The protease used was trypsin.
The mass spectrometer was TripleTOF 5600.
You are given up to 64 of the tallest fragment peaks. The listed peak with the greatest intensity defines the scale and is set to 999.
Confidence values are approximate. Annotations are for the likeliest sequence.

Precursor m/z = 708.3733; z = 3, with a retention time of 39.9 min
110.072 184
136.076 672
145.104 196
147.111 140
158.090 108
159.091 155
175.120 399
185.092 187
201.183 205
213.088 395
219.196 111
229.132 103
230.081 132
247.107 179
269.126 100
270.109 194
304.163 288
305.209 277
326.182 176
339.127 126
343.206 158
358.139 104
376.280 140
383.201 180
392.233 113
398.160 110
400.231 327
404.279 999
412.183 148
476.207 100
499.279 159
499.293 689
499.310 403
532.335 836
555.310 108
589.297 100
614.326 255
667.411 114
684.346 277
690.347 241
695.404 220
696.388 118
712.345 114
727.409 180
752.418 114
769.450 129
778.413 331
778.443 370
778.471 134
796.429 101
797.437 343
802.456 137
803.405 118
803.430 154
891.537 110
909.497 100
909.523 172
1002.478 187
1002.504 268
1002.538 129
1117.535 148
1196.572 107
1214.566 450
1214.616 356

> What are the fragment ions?
ion	m/z
y1 +R	175.120
y3 +PA	343.206
y4 +G	400.231
y5 +V	499.293
y6 +D	614.326
y7 +L	727.409
y10 +GSM	1002.504
y11 +D	1117.535
y12 +P	1214.566
b1 +(+304.21)-V	404.279
b2 +Q	532.335
b3 +Y	695.404
b5 +TL	909.523
y1-NH3	158.090
y2-NH3	229.132
y3-NH3	326.182
y4-NH3	383.201
y12-H2O	1196.572
b4-H2O	778.443
b5-H2O	891.537
a1	376.280
a3	667.411
PD-CO internal	185.092
PD internal	213.088
PDG internal	270.109
Imm-Y	136.076

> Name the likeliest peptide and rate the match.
{"(+304.21)-VQYTLPDGSMLDVGPAR": "very high"}

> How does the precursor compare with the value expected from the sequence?
We calculate m/z 708.3751, so the error is -2.6 ppm.